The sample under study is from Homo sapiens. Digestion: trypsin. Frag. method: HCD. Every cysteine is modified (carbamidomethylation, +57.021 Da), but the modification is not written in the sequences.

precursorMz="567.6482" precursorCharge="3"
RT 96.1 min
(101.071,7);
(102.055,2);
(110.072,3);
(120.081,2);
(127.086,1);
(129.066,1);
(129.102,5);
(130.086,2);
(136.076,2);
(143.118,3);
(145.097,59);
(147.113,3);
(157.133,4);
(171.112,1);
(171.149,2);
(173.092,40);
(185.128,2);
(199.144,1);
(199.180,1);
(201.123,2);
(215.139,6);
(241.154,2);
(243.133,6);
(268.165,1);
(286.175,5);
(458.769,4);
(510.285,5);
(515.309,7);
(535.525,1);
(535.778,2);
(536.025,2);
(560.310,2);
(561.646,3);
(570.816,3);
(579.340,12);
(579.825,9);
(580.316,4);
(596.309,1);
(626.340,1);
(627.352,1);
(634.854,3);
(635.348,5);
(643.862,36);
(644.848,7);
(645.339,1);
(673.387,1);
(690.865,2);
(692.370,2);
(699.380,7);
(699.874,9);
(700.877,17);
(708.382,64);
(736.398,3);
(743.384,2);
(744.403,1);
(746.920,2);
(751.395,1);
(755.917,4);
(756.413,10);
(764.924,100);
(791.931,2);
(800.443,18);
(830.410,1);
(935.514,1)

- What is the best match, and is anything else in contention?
  TALEEQLSRLQREK
Certainty: 0.99

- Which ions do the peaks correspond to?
  y1 147.113
y4 560.310
y7²⁺ 458.769
y8²⁺ 515.309
y9²⁺ 579.340
y10²⁺ 643.862
y11²⁺ 708.382
y12²⁺ 764.924
y12³⁺ 510.285
y13²⁺ 800.443
b2 173.092
b3 286.175
b11²⁺ 635.348
y1-H2O 129.102
y1-NH3 130.086
y10-H2O²⁺ 634.854
y11-H2O²⁺ 699.380
y11-NH3²⁺ 699.874
y12-H2O²⁺ 755.917
y12-NH3²⁺ 756.413
y13-NH3²⁺ 791.931
b3-H2O 268.165
b11-H2O²⁺ 626.340
a2 145.097
precursor-H2O³⁺ 561.646
int(AL-CO) 157.133
int(AL) 185.128
int(LS) 201.123
int(LE-CO) 215.139
int(LE) 243.133
imm Q 101.071
imm E 102.055